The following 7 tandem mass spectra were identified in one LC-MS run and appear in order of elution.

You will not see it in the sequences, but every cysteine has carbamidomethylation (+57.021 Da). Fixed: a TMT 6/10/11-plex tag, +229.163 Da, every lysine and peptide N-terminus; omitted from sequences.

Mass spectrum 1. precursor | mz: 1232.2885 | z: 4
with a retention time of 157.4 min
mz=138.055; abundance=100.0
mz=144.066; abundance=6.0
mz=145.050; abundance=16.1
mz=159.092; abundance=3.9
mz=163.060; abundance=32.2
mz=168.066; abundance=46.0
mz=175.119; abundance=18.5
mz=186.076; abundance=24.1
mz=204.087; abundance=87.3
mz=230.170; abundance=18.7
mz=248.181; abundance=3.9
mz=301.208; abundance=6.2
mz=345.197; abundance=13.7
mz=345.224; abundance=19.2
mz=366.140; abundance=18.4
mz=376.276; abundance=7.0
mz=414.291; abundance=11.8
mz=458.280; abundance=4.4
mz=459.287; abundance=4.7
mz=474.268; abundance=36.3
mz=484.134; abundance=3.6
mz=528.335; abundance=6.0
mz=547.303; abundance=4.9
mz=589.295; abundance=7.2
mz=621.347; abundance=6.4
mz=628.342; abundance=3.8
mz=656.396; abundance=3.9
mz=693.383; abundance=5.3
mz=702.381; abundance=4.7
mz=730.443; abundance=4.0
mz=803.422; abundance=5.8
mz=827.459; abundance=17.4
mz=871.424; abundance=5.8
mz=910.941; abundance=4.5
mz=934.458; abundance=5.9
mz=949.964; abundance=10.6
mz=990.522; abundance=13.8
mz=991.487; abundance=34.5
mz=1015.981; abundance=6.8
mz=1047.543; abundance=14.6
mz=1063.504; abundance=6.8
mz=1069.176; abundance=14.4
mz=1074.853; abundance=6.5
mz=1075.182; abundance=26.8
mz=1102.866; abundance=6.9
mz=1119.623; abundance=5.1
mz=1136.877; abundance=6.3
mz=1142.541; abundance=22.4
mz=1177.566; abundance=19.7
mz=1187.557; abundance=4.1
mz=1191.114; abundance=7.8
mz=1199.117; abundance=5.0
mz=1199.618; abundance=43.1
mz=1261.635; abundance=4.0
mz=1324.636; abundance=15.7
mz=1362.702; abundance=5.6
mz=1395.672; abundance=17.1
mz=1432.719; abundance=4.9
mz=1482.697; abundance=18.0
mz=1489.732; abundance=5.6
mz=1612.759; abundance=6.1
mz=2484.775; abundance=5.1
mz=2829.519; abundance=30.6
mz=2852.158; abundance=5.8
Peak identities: 175.119 -> y1 +R | 345.224 -> y3 +GI | 474.268 -> y4 +E | 589.295 -> y5 +D | 702.381 -> y6 +L | 803.422 -> y7 +T | 934.458 -> y8 +M | 991.487 -> y9 +G | 1177.566 -> y10 +W | 1324.636 -> y11 +F | 1395.672 -> y12 +A | 1482.697 -> y13 +S | 301.208 -> b1 +A | 414.291 -> b2 +I | 528.335 -> b3 +N | 656.396 -> b4 +Q | 827.459 -> b6 +GN | 990.522 -> b7 +Y | 1047.543 -> b8 +G | 1432.719 -> b11 +WQA | 1489.732 -> b12 +G | 949.964 -> b16^2+ | 138.055 -> HexNAc fragment | 144.066 -> HexNAc fragment | 168.066 -> HexNAc-2H2O | 186.076 -> HexNAc-H2O | 204.087 -> HexNAc | 366.140 -> HexHexNAc | 1074.853 -> Y0^3+ | 1142.541 -> Y1^3+ | 159.092 -> imm W | 230.170 -> intact tag | 1075.182 -> Y0^3+ isotope
ID: AINQGNYGWQAGN[+1702.5813]HSAFWGMTLDEGIR via the M+1 peak
P(correct): 0.90
PTMs: an N-glycan of composition HexNAc2Hex8 on N13 | Molecular formula: C204[13C]4H315N42[15N]O92S | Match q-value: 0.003 | Protein match: Tubulointerstitial nephritis antigen-like (TINAGL1, Q9GZM7) | Protein positions: 149-175 | Species: Homo sapiens | Order taken from the database: G5-N6, W9-A11, N13-H14, G25-I26

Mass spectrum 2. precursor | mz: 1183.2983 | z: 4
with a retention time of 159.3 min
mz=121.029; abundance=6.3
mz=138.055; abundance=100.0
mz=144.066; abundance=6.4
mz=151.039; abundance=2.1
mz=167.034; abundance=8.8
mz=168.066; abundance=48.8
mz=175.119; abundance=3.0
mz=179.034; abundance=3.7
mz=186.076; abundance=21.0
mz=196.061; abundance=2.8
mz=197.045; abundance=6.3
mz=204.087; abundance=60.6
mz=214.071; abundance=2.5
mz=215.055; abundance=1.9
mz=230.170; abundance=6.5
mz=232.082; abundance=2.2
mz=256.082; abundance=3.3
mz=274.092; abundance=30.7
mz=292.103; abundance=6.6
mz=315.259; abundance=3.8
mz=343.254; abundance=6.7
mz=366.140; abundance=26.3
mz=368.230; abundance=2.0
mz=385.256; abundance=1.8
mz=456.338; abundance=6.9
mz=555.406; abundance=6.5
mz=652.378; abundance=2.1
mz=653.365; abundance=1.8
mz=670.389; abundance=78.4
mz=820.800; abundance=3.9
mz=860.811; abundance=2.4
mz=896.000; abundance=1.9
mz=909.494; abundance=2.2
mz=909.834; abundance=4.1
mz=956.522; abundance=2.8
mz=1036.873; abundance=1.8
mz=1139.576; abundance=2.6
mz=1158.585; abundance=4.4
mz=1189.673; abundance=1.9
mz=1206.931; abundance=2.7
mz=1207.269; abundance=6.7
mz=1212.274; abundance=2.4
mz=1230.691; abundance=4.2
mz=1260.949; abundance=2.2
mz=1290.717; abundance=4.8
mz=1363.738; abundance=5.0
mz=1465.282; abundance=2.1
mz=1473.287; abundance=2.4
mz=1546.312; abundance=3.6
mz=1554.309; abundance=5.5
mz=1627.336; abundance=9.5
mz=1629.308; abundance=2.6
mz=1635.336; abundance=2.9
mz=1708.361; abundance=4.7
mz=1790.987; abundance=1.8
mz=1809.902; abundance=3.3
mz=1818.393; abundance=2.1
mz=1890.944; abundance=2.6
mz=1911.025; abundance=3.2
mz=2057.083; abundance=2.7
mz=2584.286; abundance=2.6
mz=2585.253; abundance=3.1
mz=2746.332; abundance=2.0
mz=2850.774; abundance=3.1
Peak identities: 175.119 -> y1 +R | 385.256 -> y3 +PL | 670.389 -> y6 +PTS | 343.254 -> b1 +I | 456.338 -> b2 +I | 555.406 -> b3 +V | 368.230 -> y3-NH3 | 652.378 -> y6-H2O | 653.365 -> y6-NH3 | 315.259 -> a1 | 138.055 -> HexNAc fragment | 144.066 -> HexNAc fragment | 168.066 -> HexNAc-2H2O | 186.076 -> HexNAc-H2O | 204.087 -> HexNAc | 274.092 -> NeuAc-H2O | 292.103 -> NeuAc | 366.140 -> HexHexNAc | 860.811 -> Y1^3+ | 909.494 -> Y1+Fuc^3+ | 1290.717 -> Y1^2+ | 1363.738 -> Y1+Fuc^2+ | 1465.282 -> Y2+Fuc^2+ | 1473.287 -> Y3^2+ | 1554.309 -> Y4^2+ | 1635.336 -> Y5^2+ | 230.170 -> intact tag | 909.834 -> Y1+Fuc^3+ isotope
ID: IIVPLNNREN[+2350.8304]ISDPTSPLR via the M+2 peak
P(correct): 0.90
PTMs: an N-glycan of composition HexNAc4Hex5Fuc1NeuAc2 on N10 | Molecular formula: C191[13C]4H324N35[15N]O97 | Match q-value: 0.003 | Protein match: Immunoglobulin J chain (JCHAIN, P01591) | Protein positions: 62-80 | Species: Homo sapiens | Order taken from the database: P4-D13, P14-S16, P17-L18

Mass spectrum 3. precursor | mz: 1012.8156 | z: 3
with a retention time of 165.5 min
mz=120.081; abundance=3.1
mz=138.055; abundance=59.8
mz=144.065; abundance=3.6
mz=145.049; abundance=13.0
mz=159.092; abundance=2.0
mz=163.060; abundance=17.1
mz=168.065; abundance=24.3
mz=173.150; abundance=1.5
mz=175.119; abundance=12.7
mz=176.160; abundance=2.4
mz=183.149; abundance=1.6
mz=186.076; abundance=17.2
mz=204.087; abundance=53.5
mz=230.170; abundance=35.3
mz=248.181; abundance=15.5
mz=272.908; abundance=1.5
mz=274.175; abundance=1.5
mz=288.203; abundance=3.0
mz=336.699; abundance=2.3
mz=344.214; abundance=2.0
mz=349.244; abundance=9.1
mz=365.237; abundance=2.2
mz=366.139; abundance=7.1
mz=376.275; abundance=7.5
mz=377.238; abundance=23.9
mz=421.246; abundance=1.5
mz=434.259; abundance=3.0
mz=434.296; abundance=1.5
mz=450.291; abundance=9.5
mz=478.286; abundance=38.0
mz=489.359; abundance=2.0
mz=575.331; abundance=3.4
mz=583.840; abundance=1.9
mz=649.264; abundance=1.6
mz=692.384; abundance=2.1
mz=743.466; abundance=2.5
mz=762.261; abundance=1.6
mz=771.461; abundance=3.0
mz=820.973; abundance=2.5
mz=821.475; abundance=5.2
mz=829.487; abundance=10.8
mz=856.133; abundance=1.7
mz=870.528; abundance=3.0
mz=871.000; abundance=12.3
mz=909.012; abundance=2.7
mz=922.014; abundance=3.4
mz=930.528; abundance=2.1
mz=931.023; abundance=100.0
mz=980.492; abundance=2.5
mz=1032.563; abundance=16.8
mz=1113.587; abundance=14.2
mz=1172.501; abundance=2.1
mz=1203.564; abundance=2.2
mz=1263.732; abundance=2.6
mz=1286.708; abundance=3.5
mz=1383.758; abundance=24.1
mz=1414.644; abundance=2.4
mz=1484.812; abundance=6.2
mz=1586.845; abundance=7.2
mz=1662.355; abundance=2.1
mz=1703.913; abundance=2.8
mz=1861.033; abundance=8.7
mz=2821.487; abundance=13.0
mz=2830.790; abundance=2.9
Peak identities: 175.119 -> y1 +R | 288.203 -> y2 +L | 377.238 -> b1 +F | 478.286 -> b2 +T | 771.461 -> b5 +PPV | 870.528 -> b6 +V | 1263.732 -> y11-H2O | 349.244 -> a1 | 450.291 -> a2 | 743.466 -> a5 | 138.055 -> HexNAc fragment | 144.065 -> HexNAc fragment | 168.065 -> HexNAc-2H2O | 186.076 -> HexNAc-H2O | 204.087 -> HexNAc | 366.139 -> HexHexNAc | 829.487 -> Y0^2+ | 931.023 -> Y1^2+ | 1032.563 -> Y2^2+ | 1113.587 -> Y3^2+ | 1861.033 -> Y1 | 120.081 -> imm F | 159.092 -> imm W | 230.170 -> intact tag
ID: FTPPVVN[+1378.4757]VTWLR
P(correct): 0.90
PTMs: an N-glycan of composition HexNAc2Hex6 on N7 | Molecular formula: C129[13C]4H211N20[15N]O58 | Mass error: -2.0 ppm | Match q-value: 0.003 | Protein match: HLA class II histocompatibility antigen, DR alpha chain (HLA-DRA, P01903) | Protein positions: 137-148 | Species: Homo sapiens | Order taken from the database: P3-V5, N7-W10

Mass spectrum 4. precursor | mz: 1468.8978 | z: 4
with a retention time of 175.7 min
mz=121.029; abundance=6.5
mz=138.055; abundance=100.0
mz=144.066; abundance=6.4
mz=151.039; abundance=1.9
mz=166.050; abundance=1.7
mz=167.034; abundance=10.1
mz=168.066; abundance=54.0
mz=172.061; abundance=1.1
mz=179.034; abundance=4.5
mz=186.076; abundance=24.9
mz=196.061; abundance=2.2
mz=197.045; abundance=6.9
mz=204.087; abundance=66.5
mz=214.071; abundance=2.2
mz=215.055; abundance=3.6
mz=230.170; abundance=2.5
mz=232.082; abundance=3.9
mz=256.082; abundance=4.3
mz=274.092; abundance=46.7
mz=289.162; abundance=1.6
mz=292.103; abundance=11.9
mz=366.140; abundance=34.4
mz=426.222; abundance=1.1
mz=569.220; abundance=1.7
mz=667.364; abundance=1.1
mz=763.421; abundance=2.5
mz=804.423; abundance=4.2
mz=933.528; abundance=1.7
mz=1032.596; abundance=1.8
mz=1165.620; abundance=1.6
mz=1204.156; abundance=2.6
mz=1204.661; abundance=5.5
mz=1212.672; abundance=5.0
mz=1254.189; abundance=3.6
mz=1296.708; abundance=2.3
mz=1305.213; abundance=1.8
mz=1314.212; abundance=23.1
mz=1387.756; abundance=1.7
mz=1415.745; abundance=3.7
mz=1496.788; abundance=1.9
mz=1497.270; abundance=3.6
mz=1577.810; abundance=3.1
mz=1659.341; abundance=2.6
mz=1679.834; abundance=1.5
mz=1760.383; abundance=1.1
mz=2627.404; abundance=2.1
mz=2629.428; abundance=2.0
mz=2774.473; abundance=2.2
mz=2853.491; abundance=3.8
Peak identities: 289.162 -> y2 +NR | 426.222 -> y3 +H | 667.364 -> y5 +LQ | 804.423 -> y6 +H | 1165.620 -> y9 +TFI | 763.421 -> b5 | 933.528 -> b7 +GL | 1032.596 -> b8 +V | 138.055 -> HexNAc fragment | 144.066 -> HexNAc fragment | 168.066 -> HexNAc-2H2O | 186.076 -> HexNAc-H2O | 204.087 -> HexNAc | 274.092 -> NeuAc-H2O | 292.103 -> NeuAc | 366.140 -> HexHexNAc | 1212.672 -> Y0^2+ | 1314.212 -> Y1^2+ | 1415.745 -> Y2^2+ | 1496.788 -> Y3^2+ | 1577.810 -> Y4^2+ | 2627.404 -> Y1 | 230.170 -> intact tag
ID: LGSFEGLVNLTFIHLQHNR plus an N-glycan near 3447 Da; its composition is open, taking the precursor as the M+1 isotope peak
P(correct): 0.90

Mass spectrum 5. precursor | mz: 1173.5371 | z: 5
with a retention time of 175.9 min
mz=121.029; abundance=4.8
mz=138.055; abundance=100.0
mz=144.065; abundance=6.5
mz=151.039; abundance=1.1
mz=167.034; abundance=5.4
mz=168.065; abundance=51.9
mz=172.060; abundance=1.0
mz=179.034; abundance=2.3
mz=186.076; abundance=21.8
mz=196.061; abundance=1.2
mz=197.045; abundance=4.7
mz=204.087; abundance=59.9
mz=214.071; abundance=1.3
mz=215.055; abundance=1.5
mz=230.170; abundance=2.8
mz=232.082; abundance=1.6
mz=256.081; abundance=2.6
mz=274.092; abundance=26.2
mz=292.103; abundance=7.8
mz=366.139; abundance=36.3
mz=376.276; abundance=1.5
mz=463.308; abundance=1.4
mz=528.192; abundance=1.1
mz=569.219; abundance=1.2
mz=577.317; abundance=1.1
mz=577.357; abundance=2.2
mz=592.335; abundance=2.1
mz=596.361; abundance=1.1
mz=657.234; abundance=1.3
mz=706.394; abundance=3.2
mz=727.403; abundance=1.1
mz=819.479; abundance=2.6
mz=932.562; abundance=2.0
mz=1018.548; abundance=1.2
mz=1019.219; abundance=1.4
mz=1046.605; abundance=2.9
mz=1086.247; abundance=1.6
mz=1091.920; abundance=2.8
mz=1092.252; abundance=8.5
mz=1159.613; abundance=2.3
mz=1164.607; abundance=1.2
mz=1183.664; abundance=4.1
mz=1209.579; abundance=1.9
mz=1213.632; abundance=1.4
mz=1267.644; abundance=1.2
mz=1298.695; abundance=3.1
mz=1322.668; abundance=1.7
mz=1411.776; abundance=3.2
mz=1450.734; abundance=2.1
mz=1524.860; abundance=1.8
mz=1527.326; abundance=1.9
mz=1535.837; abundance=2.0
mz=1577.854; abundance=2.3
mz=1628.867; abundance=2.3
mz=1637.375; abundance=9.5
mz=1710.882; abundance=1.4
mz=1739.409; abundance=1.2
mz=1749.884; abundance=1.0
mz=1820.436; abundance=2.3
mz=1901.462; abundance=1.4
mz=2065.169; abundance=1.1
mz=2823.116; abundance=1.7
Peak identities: 376.276 -> y1 +K | 463.308 -> y2 +S | 577.357 -> y3 +N | 706.394 -> y4 +E | 819.479 -> y5 +L | 932.562 -> y6 +L | 1046.605 -> y7 +N | 1183.664 -> y8 +H | 592.335 -> y8^2+ | 1298.695 -> y9 +D | 1411.776 -> y10 +L | 1524.860 -> y11 +I | 2065.169 -> y15 | 727.403 -> y16^3+ +D | 577.317 -> b3 +AFE | 138.055 -> HexNAc fragment | 144.065 -> HexNAc fragment | 168.065 -> HexNAc-2H2O | 186.076 -> HexNAc-H2O | 204.087 -> HexNAc | 366.139 -> HexHexNAc | 528.192 -> Hex2HexNAc | 1091.920 -> Y1^3+ | 1159.613 -> Y2^3+ | 1213.632 -> Y3^3+ | 1267.644 -> Y4^3+ | 1535.837 -> Y0^2+ | 1637.375 -> Y1^2+ | 230.170 -> intact tag | 1092.252 -> Y1^3+ isotope
ID: AFENVTDLQWLILDHNLLENSK, glycosylated (about 2791 Da of glycan, composition uncertain), taking the precursor as the M+2 isotope peak
P(correct): 0.90

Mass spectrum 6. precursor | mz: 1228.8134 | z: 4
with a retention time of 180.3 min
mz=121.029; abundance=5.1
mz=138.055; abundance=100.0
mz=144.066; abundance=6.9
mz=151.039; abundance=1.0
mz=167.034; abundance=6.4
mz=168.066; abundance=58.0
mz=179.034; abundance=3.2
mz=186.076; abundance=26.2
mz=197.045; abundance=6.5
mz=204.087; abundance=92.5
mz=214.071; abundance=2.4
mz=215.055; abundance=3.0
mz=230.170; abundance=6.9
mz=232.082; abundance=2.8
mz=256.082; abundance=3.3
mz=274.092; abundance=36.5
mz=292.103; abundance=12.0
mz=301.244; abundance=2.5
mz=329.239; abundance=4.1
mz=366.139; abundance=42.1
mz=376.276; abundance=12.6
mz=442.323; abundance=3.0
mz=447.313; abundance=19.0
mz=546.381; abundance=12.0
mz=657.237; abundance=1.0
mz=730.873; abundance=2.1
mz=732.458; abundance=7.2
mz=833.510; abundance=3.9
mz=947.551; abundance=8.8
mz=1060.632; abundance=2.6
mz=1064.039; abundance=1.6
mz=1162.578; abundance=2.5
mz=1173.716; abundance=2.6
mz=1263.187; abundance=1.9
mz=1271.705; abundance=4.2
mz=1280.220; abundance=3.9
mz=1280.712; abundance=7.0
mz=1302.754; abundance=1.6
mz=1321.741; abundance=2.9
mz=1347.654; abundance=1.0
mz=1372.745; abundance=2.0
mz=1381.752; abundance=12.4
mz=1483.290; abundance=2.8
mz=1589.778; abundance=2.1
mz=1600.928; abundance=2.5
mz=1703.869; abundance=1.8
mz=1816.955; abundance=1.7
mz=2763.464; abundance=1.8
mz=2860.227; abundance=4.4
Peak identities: 376.276 -> y1 +K | 447.313 -> y2 +A | 546.381 -> y3 +V | 732.458 -> y4 +W | 833.510 -> y5 +T | 947.551 -> y6 +N | 1060.632 -> y7 +I | 1173.716 -> y8 +L | 1302.754 -> y9 +E | 1600.928 -> y12 +ANL | 329.239 -> b1 +V | 442.323 -> b2 +L | 301.244 -> a1 | 138.055 -> HexNAc fragment | 144.066 -> HexNAc fragment | 168.066 -> HexNAc-2H2O | 186.076 -> HexNAc-H2O | 204.087 -> HexNAc | 366.139 -> HexHexNAc | 1280.220 -> Y0^2+ | 1381.752 -> Y1^2+ | 1483.290 -> Y2^2+ | 230.170 -> intact tag | 1280.712 -> Y0^2+ isotope
ID: VLSNNSDANLELINTWVAK, glycosylated (about 2353 Da of glycan, composition uncertain)
P(correct): 0.90

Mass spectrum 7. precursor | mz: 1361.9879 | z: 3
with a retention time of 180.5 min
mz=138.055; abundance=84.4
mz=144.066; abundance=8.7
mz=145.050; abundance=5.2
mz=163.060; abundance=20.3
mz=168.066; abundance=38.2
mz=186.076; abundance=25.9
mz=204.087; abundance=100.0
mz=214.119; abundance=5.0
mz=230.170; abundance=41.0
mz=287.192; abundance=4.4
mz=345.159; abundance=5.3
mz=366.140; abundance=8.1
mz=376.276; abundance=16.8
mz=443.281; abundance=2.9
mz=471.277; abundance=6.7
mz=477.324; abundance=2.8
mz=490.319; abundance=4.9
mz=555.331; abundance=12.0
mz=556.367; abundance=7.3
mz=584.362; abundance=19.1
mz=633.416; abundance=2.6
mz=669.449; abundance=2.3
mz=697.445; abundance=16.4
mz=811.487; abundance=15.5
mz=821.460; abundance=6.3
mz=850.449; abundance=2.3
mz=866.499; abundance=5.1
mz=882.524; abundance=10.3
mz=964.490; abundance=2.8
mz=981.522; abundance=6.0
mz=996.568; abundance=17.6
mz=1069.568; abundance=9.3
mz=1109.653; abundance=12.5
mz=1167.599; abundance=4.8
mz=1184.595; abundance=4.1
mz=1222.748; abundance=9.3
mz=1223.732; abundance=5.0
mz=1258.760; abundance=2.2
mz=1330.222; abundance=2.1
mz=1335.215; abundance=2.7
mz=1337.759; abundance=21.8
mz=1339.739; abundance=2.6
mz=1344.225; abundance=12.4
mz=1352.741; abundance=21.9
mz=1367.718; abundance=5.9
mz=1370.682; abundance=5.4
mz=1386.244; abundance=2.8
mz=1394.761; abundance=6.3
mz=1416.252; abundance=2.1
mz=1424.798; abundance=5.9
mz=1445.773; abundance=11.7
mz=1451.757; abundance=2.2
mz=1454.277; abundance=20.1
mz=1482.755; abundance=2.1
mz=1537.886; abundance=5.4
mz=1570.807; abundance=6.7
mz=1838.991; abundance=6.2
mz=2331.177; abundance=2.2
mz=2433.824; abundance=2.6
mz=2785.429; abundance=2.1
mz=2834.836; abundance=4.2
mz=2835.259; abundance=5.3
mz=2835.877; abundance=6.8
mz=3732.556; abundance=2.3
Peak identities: 376.276 -> y1 +K | 490.319 -> y2 +N | 866.499 -> y5 +TFQ | 981.522 -> y6 +D | 1167.599 -> y7 +W | 1367.718 -> y9 +SL | 1482.755 -> y10 +D | 287.192 -> b1 +G | 471.277 -> b3 +PS | 584.362 -> b4 +L | 697.445 -> b5 +L | 811.487 -> b6 +N | 882.524 -> b7 +A | 996.568 -> b8 +N | 1109.653 -> b9 +L | 1222.748 -> b10 +L | 1337.759 -> b11 +D | 1424.798 -> b12 +S | 1537.886 -> b13 +L | 1838.991 -> b15 +WD | 964.490 -> y6-NH3 | 443.281 -> a3 | 556.367 -> a4 | 669.449 -> a5 | 138.055 -> HexNAc fragment | 144.066 -> HexNAc fragment | 168.066 -> HexNAc-2H2O | 186.076 -> HexNAc-H2O | 204.087 -> HexNAc | 366.140 -> HexHexNAc | 1352.741 -> Y0^2+ | 1454.277 -> Y1^2+ | 230.170 -> intact tag
ID: GPSLLNANLLDSLWDTFQN[+1378.4757]K via the M+1 peak
P(correct): 0.90
PTMs: an N-glycan of composition HexNAc2Hex6 on N19 | Molecular formula: C169[13C]8H282N30[15N]2O76 | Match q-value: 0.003 | Protein match: Collagen alpha-6(VI) chain (COL6A6, A6NMZ7) | Protein positions: 1272-1291 | Species: Homo sapiens | Order taken from the database: P2-S3, T16-Q18

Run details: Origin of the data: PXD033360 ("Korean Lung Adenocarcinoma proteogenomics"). The sample comes from Homo sapiens. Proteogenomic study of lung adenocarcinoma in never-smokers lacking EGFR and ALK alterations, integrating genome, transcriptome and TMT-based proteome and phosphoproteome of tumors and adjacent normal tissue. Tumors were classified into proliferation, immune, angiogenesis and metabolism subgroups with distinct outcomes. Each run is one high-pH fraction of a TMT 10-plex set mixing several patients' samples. Sample details: material: lung tissue; clinical group: never-smoker lung adenocarcinoma without EGFR or ALK alteration; extract: tryptic peptides, high-pH reversed-phase fraction, global proteome; fraction: 20. Peptides were produced with trypsin as the protease. Run on Q Exactive, fragmented with HCD.